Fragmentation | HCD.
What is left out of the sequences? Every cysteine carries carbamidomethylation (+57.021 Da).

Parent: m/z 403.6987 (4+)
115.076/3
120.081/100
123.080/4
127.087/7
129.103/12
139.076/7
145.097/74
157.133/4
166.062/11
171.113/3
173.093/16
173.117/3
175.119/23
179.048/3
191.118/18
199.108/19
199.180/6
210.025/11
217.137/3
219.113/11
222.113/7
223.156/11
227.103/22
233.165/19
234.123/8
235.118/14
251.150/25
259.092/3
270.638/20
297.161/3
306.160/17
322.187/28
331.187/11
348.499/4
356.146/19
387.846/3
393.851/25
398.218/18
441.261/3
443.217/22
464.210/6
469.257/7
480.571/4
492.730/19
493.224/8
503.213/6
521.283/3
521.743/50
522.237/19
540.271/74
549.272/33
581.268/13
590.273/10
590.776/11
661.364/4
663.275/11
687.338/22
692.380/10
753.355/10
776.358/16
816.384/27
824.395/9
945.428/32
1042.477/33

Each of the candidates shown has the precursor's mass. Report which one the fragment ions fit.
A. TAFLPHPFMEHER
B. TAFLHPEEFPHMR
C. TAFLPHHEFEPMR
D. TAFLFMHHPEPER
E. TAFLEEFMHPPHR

B, TAFLHPEEFPHMR.

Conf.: very strong
Labelled peaks: {"F immonium": 120.081, "a2": 145.097, "b2": 173.093, "y1": 175.119, "int. AF-CO": 191.118, "int. PE-CO": 199.108, "int. AF": 219.113, "y3 2+": 222.113, "int. LH-CO": 223.156, "int. PE": 227.103, "int. HP": 235.118, "int. LH": 251.150, "int. EE": 259.092, "y4 2+": 270.638, "y2": 306.160, "int. PEE": 356.146, "y9 3+": 393.851, "int. FLH": 398.218, "y3": 443.217, "y7-H2O 2+": 464.210, "int. AFLH": 469.257, "y11 3+": 480.571, "int. PEEF": 503.213, "y8 2+": 521.743, "y4": 540.271, "y9-H2O 2+": 581.268, "y9 2+": 590.273, "y9 2+ 13C": 590.776, "y5": 687.338, "y6": 816.384, "y7": 945.428, "y8": 1042.477}